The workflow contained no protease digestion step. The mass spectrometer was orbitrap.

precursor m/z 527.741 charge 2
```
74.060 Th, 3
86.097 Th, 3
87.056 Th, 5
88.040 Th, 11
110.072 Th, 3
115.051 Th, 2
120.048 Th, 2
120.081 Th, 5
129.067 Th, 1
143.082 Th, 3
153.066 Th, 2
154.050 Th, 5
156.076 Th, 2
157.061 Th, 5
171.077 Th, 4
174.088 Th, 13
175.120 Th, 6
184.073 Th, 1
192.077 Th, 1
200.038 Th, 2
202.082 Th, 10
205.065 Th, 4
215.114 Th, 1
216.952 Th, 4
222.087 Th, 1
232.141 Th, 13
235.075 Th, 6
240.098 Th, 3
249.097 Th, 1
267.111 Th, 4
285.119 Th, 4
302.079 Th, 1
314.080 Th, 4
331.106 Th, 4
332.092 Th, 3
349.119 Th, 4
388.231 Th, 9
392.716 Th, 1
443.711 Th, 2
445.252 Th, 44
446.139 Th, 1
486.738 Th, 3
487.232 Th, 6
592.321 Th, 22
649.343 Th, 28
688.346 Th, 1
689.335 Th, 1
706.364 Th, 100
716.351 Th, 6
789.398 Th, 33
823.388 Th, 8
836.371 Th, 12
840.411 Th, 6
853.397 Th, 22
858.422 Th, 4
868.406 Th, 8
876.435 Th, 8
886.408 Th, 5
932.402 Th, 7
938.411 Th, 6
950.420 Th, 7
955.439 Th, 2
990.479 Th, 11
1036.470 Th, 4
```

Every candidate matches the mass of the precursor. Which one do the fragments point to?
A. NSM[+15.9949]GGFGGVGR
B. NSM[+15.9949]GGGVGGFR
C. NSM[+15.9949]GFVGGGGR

Result: A, NSM[+15.9949]GGFGGVGR.

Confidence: 99%
Fragment matches: y1 at 175.12; y2 at 232.14; y4 at 388.23; y5 at 445.25; y6 at 592.32; y7 at 649.34; y8 at 706.36; y9 at 853.40; b2 at 202.08; b3 at 349.12; y2-NH3 at 215.11; y8-NH3 at 689.34; y9-CH4SO at 789.40; y9-NH3 at 836.37; y10-CH4SO at 876.44; b2-H2O at 184.07; b3-CH4SO at 285.12; b3-H2O at 331.11; b3-NH3 at 332.09; b5-NH3 at 446.14; a1 at 87.06; a2 at 174.09; internal-GG at 115.05; internal-M[+15.9949]G at 205.07; internal-SM[+15.9949] at 235.08; immonium F at 120.08